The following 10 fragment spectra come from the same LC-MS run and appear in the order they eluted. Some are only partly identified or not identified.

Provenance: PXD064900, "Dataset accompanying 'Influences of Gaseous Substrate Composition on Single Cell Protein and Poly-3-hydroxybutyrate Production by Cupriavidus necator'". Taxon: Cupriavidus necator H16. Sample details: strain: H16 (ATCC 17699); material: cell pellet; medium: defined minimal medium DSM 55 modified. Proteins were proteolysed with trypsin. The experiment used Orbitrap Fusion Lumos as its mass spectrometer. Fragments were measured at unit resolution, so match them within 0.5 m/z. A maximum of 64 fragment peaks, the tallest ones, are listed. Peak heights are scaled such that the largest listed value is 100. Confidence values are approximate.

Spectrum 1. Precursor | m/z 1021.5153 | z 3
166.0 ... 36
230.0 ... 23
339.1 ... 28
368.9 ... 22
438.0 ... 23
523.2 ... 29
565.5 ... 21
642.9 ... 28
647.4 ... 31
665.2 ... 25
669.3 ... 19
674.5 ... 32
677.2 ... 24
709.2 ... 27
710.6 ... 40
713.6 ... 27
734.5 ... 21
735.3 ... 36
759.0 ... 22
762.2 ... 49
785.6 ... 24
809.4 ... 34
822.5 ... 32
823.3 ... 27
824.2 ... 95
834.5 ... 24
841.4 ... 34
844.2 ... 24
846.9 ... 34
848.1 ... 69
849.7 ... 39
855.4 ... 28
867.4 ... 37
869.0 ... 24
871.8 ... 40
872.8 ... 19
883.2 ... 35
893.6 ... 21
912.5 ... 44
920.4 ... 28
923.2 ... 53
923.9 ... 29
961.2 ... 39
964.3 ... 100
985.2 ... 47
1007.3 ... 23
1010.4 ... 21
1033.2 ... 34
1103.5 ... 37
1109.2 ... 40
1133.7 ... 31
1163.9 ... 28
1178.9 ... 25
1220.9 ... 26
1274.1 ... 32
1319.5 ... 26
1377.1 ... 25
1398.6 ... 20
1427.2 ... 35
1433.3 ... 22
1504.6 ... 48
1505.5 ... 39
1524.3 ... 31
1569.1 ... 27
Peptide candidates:
* QAQQPEAAPAPAASPAAPTEAAAPAQAPKPAAN picked at isotope +1 0.40
Ions assigned: 438.0 = b4-H2O; 665.2 = b6-NH3; 824.2 = b8 or y18^2; 867.4 = y9; 964.3 = y10; 1133.7 = b25^2; 1398.6 = b15-NH3; 1504.6 = y16; 1505.5 = y16 13C

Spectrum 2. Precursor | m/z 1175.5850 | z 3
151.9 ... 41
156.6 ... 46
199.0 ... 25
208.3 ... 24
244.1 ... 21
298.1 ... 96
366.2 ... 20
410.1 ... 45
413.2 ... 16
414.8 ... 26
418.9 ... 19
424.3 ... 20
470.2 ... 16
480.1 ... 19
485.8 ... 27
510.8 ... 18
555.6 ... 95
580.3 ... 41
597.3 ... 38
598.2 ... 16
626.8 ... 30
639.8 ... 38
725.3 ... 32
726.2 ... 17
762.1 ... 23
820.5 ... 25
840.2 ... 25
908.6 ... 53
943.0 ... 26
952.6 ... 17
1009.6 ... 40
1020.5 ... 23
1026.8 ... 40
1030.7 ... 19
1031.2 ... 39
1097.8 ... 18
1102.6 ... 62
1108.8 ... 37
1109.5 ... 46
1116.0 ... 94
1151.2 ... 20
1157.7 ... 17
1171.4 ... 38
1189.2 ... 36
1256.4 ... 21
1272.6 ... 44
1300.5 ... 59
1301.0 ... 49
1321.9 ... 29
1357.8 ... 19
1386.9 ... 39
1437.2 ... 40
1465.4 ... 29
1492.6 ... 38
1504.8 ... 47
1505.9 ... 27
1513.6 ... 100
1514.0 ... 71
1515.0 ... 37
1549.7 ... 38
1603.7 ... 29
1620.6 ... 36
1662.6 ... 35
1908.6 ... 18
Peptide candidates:
* SLPEAPGTATPGSQPGTQPESPSAPAPQASERPAVR picked at isotope +1 0.80
* SLPEAPGTATPGSQ[Deamidated]PGTQPESPSAPAPQASERPAVR 0.05
Ions assigned, taking the likeliest candidate: 298.1 = b3; 424.3 = y4-H2O; 470.2 = a5; 480.1 = b5-H2O; 580.3 = y5-H2O; 639.8 = y12^2; 952.6 = b20^2; 1009.6 = y31^3; 1108.8 = y34^3; 1116.0 = y22^2; 1256.4 = b27^2; 1300.5 = y26^2; 1437.2 = y29^2; 1465.4 = y30^2; 1513.6 = y31^2; 1549.7 = b17 or y32^2; 1603.7 = y16-NH3; 1620.6 = y16; 1662.6 = y34^2

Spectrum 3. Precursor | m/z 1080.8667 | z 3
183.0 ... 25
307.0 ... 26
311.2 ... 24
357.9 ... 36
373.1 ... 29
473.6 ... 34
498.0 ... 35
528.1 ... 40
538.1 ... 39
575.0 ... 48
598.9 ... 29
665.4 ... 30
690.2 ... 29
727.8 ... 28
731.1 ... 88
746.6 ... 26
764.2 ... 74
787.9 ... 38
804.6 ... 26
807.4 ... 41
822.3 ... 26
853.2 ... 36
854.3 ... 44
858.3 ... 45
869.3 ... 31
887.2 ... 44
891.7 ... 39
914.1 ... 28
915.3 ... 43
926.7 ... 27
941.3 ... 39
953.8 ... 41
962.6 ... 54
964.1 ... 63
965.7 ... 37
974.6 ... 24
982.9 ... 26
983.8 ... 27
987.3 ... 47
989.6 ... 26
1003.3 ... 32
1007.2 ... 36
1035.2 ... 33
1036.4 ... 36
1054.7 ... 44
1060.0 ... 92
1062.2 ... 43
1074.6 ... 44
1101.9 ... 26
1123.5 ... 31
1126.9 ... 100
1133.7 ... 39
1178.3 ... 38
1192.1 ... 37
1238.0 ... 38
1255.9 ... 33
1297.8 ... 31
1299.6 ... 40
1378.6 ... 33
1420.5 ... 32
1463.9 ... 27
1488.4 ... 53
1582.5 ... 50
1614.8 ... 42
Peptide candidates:
* AKDSAEQQEAM[Oxidation]QKFQADTGTAGTTNLGALLK picked at isotope +1 0.45
Ions assigned: 183.0 = b2-NH3; 373.1 = y3; 731.1 = b13^2; 804.6 = b23^3 or b14^2; 858.3 = b8; 869.3 = b15^2; 914.1 = b26^3; 953.8 = y19^2; 987.3 = b9 or y10; 1074.6 = precursor-H2O^3; 1126.9 = b21^2 or y22^2; 1192.1 = y23^2; 1255.9 = y24^2

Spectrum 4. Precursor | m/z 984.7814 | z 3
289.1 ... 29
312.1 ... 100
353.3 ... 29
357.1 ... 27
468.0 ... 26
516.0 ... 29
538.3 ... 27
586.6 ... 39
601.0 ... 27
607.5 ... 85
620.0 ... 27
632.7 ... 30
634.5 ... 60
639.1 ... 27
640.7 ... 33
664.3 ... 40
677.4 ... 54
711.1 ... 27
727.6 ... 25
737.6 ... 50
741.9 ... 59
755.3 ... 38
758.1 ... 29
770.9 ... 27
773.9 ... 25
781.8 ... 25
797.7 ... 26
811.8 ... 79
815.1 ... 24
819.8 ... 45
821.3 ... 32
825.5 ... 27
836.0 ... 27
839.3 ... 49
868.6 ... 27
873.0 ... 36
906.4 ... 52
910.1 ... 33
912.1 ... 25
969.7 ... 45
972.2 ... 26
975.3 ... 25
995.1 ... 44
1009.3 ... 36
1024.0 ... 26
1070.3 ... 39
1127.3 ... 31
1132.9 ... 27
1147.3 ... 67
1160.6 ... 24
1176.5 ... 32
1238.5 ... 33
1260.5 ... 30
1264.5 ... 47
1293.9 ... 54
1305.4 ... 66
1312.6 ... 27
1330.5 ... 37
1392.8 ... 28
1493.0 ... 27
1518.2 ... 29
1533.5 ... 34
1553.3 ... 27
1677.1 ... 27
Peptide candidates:
* QAQGGADFAQLAQANSEGPEAAQGGAM[Oxidation]GFR picked at isotope +1 0.50
Ions assigned: 357.1 = a4; 711.1 = y7; 727.6 = b15-H2O^2; 770.9 = b16-H2O^2; 797.7 = y16^2; 821.3 = y8-H2O; 839.3 = y8; 873.0 = b18^2; 910.1 = y9; 1264.5 = y13; 1312.6 = y27^2

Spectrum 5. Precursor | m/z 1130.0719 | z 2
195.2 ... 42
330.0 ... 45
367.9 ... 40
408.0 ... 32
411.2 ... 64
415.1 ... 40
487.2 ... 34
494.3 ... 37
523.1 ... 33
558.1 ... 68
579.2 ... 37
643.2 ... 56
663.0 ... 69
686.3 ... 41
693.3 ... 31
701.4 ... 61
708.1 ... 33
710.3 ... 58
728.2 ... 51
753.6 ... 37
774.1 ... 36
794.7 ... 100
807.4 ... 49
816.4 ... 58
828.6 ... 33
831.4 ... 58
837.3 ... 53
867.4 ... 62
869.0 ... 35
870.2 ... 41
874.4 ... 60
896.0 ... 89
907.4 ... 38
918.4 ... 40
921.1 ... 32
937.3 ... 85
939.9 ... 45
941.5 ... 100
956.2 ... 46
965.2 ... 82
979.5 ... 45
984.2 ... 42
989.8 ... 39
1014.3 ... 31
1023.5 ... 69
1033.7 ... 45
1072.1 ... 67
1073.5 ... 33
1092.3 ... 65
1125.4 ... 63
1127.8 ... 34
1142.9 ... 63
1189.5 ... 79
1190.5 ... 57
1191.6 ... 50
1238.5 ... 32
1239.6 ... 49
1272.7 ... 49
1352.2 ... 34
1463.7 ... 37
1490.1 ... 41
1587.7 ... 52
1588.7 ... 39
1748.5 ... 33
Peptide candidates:
* DIAEEIGLDLPAM[Oxidation]QATSAQLR picked at isotope +1 0.75
Ions assigned: 487.2 = y4; 558.1 = b5; 728.2 = b7; 874.4 = y8; 1072.1 = y20^2; 1092.3 = y10; 1189.5 = y11; 1190.5 = y11 13C; 1587.7 = y15; 1588.7 = y15 13C

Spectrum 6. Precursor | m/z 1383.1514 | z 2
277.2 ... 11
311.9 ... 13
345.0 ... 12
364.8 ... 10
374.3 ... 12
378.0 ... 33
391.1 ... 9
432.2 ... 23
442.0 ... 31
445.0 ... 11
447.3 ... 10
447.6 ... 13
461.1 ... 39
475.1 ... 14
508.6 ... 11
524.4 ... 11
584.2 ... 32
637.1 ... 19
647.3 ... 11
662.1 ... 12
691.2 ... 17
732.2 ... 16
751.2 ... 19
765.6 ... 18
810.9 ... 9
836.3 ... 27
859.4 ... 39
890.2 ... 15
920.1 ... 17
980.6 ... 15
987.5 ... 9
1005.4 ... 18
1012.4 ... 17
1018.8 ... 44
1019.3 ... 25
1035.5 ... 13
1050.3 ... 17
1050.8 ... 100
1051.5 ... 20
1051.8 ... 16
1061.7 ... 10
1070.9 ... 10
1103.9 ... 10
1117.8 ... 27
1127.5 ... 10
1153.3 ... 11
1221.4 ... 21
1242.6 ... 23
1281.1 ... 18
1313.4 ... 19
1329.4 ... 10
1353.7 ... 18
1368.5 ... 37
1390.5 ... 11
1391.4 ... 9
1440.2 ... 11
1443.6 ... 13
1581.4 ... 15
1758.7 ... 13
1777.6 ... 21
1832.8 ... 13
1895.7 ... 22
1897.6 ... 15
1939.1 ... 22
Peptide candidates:
* STYIAEPPFFQDFSM[Oxidation]QPAATSASVR picked at isotope +1 0.90
Mods: oxidation on M15 | Theoretical neutral mass: 2763.2850 Da | Share of listed intensity explained: 26%
Ions assigned: 432.2 = y4; 447.3 = b4-H2O; 647.3 = b6-H2O; 691.2 = y7; 859.4 = y9; 987.5 = y10; 1050.8 = y19^2; 1153.3 = b10; 1221.4 = y12; 1368.5 = y13; 1758.7 = y16; 1777.6 = b15

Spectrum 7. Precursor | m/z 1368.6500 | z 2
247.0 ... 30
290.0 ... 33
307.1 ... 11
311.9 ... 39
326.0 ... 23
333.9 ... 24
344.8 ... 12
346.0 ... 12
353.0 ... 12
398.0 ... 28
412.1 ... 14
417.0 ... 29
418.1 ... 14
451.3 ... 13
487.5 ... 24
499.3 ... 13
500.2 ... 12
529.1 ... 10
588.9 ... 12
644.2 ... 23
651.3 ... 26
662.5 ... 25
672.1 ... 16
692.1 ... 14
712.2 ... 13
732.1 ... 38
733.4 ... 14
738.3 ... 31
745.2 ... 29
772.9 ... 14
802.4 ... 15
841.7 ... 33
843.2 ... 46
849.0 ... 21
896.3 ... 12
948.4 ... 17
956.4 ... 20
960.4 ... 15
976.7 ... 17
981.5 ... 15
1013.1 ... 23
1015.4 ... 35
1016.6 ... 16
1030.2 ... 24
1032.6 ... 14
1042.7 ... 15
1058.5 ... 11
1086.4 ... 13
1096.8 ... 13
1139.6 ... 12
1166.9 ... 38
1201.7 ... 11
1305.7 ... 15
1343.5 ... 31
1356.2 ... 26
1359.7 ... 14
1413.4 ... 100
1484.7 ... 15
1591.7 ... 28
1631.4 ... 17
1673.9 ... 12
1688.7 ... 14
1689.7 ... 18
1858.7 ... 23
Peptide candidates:
* AGADTFVAGSAVFGAPDADGGYSSILYR picked at isotope +1 0.90
Mods: none | Theoretical neutral mass: 2734.2875 Da | Share of listed intensity explained: 27%
Ions assigned: 398.0 = b5-H2O; 451.3 = y3; 644.2 = b7-H2O; 651.3 = y5; 733.4 = b8; 738.3 = y6; 948.4 = b11; 1015.4 = y9; 1201.7 = y11; 1413.4 = y13; 1484.7 = y14; 1688.7 = y16; 1689.7 = y16 13C; 1858.7 = y18

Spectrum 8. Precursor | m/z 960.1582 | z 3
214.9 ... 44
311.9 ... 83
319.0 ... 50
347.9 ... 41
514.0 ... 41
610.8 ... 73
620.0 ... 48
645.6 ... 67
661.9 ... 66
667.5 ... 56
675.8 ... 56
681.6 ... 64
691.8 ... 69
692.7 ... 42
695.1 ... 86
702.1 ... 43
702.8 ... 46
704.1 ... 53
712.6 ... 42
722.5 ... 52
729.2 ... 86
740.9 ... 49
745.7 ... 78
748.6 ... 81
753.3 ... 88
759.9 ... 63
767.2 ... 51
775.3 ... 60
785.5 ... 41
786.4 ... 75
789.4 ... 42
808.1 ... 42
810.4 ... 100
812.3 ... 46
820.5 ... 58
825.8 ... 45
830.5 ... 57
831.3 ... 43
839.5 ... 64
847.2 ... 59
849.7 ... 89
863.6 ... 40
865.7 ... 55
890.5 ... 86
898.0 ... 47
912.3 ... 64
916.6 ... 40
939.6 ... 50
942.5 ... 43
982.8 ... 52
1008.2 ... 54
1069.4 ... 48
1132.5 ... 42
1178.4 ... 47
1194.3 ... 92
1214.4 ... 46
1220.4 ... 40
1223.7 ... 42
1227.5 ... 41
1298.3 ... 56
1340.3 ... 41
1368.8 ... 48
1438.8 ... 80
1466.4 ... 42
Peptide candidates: no peptide assigned

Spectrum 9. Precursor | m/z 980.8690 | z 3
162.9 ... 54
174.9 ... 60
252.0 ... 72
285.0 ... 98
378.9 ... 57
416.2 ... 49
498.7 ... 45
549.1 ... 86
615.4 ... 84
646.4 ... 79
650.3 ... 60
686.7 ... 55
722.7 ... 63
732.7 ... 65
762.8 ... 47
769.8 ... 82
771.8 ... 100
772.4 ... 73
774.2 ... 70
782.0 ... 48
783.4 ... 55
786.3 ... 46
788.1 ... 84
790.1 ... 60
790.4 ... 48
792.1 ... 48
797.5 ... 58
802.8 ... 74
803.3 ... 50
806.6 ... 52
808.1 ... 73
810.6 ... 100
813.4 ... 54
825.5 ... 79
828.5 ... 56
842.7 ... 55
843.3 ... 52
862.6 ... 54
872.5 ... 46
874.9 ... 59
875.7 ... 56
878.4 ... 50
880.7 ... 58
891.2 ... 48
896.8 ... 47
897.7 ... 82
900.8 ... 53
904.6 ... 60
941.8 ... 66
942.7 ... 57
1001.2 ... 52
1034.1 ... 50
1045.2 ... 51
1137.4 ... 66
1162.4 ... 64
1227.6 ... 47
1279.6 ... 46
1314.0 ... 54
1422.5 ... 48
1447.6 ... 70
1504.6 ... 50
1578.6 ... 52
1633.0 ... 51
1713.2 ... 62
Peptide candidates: not identified

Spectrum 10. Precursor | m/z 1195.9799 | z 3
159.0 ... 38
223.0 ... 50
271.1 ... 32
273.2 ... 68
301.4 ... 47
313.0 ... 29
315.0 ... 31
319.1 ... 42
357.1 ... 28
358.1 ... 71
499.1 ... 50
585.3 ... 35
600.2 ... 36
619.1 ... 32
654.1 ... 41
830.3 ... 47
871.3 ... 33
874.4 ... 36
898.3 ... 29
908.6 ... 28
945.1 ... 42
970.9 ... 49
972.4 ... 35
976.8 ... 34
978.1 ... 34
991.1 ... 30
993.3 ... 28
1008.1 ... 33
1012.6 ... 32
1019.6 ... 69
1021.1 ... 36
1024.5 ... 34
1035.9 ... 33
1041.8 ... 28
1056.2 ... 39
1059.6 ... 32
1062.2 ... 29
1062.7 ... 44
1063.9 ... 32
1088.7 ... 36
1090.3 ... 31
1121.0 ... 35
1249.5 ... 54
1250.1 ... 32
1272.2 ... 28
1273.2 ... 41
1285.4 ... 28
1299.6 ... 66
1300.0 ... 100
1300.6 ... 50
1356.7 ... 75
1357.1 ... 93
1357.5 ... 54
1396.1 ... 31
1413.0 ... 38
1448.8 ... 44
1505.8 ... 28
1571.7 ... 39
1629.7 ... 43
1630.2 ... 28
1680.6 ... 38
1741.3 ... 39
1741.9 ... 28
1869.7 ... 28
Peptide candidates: unassigned